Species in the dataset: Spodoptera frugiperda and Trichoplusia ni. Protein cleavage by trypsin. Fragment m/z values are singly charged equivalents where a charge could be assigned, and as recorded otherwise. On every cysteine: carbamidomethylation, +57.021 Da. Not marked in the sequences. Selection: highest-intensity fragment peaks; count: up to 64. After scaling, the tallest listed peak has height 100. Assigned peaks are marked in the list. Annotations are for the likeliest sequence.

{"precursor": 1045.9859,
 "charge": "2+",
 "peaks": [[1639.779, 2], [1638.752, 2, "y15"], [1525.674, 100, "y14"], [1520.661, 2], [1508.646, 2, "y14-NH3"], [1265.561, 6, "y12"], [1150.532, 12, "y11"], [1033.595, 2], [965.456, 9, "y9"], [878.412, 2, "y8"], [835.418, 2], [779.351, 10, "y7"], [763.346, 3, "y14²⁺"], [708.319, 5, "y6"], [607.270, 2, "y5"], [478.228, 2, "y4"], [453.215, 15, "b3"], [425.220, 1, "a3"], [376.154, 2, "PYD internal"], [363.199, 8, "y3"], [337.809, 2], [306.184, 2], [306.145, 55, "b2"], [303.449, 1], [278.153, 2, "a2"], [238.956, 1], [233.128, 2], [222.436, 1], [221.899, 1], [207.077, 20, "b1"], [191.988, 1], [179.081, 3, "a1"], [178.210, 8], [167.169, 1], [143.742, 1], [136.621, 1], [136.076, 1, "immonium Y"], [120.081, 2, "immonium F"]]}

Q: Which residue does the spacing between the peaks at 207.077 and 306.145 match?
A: Gap: 99.068 | Match: valine (V) | Residue mass: 99.068

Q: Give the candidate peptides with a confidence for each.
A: (carb)-YVFLPYDNASVATEDTSR
Posterior probability: 90%

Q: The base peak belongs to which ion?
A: The signal at m/z 1525.674 corresponds to y14, namely the last 14 residues (PYDNASVATEDTSR), charge 1+.

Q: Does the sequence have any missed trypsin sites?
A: It has none.

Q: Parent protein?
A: Fatty acid synthase (LOC113498344, A0A7E5W0P0, Trichoplusia ni), residues 1124 to 1141.